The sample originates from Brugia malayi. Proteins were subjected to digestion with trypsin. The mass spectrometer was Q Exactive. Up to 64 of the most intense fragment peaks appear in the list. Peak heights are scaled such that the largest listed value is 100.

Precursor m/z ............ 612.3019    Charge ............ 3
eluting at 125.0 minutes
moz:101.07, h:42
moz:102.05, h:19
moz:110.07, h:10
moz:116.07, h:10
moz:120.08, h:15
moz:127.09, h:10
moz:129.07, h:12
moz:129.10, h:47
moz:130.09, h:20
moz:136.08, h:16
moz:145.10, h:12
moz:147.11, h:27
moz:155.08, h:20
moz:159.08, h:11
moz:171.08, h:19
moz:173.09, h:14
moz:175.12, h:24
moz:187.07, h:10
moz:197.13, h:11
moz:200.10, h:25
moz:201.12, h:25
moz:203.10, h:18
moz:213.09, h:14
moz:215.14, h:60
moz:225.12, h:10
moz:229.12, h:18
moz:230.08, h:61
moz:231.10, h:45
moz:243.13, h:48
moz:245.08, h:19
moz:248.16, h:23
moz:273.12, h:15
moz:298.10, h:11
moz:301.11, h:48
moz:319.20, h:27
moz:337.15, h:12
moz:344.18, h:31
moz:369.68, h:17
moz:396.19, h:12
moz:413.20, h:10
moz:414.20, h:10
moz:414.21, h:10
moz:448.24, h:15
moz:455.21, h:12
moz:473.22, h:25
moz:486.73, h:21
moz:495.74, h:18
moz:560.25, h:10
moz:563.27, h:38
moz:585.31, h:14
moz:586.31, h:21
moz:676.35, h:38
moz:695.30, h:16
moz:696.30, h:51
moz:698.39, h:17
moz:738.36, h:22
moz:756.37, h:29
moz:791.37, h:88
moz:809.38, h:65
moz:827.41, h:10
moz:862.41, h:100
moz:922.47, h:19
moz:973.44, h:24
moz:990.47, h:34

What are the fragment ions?
y1	147.11
y2	248.16
y3	319.20
y4	448.24
y5	563.27
y6	676.35
y7	791.37
y7++	396.19
y8	862.41
y9	990.47
y9++	495.74
b2	243.13
b3	344.18
b4	473.22
b5	586.31
y1-H2O	129.10
y1-NH3	130.09
y2-NH3++	116.07
y9-NH3	973.44
y9-H2O++	486.73
b2-H2O	225.12
b4-H2O	455.21
b7-H2O	756.37
b8-H2O	827.41
a2	215.14
int. TA-CO	145.10
int. TA-H2O	155.08
int. AD-CO	159.08
int. TA	173.09
int. AD	187.07
int. AQ	200.10
int. LS	201.12
int. ET-CO	203.10
int. ET-H2O	213.09
int. DL	229.12
int. ET	231.10
int. DE	245.08
immonium Q	101.07
immonium E	102.05

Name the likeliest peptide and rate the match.
LETELSTAQADLDEATK
Match confidence: 0.99

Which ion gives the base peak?
The signal at m/z 862.41 corresponds to y8, namely the last 8 residues (ADLDEATK), charge 1+.

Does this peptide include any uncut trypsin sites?
Missed sites: 0.

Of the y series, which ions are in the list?
y1, y2, y3, y4, y5, y6, y7, y8 and y9.

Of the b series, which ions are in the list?
b2, b3, b4 and b5.